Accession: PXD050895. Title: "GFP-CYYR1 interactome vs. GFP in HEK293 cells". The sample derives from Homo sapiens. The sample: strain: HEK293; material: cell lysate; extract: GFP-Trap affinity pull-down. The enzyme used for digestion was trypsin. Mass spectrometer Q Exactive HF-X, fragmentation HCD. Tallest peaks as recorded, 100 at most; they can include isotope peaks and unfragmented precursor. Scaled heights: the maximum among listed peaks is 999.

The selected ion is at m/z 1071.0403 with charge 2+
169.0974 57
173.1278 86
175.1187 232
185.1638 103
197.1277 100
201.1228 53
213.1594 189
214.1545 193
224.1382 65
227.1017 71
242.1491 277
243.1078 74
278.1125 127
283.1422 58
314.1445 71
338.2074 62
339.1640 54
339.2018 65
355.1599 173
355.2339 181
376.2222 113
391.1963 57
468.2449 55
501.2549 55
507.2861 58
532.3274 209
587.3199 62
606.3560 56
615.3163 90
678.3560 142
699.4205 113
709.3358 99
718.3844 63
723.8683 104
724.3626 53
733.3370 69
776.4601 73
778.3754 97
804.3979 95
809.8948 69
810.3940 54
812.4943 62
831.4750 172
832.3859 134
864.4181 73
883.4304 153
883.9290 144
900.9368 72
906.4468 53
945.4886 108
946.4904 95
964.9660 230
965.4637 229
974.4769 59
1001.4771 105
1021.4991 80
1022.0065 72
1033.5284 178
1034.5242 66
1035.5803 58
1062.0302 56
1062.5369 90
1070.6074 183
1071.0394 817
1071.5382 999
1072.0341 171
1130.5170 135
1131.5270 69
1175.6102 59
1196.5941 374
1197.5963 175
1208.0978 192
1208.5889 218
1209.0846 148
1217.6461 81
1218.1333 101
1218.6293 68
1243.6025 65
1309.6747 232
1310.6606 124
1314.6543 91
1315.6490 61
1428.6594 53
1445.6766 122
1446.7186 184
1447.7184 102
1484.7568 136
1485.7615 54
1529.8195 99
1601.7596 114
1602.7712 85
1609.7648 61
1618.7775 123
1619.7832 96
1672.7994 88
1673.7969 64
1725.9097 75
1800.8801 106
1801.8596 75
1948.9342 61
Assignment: VLYFGDHLYSDLADLMLR, firm
Modifications: none
Theoretical neutral mass: 2140.0663 Da
Matched intensity: 53%
Protein: 5'-nucleotidase domain-containing protein 2 (NT5DC2, Q9H857)
Taxon: Homo sapiens
Order taken from the database: G5-D6, S10-D11, A13-D14, L15-L17
Fragment assignments: y1 = 175.1187; a2 = 185.1638; b2 = 213.1594; b3 = 376.2222; y4 = 532.3274; y6 = 718.3844; y12²⁺ = 723.8683; a7 = 804.3979; y14²⁺ = 809.8948; y14²⁺ iso1 = 810.3940; y7 = 831.4750; b7 = 832.3859; y15²⁺ = 883.4304; y15²⁺ iso1 = 883.9290; b8 = 945.4886; b8 iso1 = 946.4904; y16²⁺ = 964.9660; y16²⁺ iso1 = 965.4637; y17²⁺ = 1021.4991; y17²⁺ iso1 = 1022.0065; y9 = 1033.5284; y9 iso1 = 1034.5242; prec-H2O²⁺ = 1062.0302; prec-NH3²⁺ = 1062.5369; prec²⁺ = 1071.0394; prec²⁺ iso1 = 1071.5382; prec²⁺ iso2 = 1072.0341; y10 = 1196.5941; y10 iso1 = 1197.5963; y11 = 1309.6747; y12 = 1446.7186; y12 iso1 = 1447.7184; y14-NH3 = 1601.7596; y14-NH3 iso1 = 1602.7712; b14 = 1609.7648; y14 = 1618.7775; y14 iso1 = 1619.7832